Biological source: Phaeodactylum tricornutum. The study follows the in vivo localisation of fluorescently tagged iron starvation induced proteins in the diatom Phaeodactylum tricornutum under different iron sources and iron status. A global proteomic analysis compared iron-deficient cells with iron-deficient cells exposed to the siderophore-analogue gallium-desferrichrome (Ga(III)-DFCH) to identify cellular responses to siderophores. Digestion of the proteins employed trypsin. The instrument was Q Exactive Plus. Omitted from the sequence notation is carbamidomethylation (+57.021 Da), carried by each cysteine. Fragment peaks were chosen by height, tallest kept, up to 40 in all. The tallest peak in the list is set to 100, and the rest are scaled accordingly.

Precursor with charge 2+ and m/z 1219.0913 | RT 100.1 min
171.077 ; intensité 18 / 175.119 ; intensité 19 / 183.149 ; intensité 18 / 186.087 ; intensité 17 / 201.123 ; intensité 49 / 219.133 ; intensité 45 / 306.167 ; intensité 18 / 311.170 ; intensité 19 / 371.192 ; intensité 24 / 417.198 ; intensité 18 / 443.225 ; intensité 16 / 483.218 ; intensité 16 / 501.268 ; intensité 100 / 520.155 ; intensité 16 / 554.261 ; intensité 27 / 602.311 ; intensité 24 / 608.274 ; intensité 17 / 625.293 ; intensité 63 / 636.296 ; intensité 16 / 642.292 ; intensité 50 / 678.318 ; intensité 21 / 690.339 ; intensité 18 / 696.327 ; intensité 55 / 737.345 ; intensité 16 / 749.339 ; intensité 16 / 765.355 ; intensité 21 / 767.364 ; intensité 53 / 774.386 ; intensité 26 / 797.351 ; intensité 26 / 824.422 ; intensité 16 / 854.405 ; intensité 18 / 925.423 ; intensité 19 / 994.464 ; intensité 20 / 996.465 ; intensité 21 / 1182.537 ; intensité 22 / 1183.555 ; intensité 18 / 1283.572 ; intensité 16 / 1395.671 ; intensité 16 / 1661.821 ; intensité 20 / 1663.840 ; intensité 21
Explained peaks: 201.12: y2-H2O | 219.13: y2 | 306.17: y3 | 417.20: DTIS internal | 443.23: KDQA internal | 483.22: b4 | 554.26: b5 | 608.27: b6-NH3 | 625.29: b6 | 642.29: b14++ | 678.32: b7-H2O | 696.33: b7 | 767.36: b8 | 854.41: b9 | 925.42: b10 | 996.47: b11 | 1182.54: b13 | 1283.57: b14
Proposed sequence: (-17.03)-QKDQAAAASAAADTISTLDAFTSSL - 99%
Chemical formula: C103H165N27O41
Theoretical neutral mass: 2436.1656 Da
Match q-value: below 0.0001
Species: Phaeodactylum tricornutum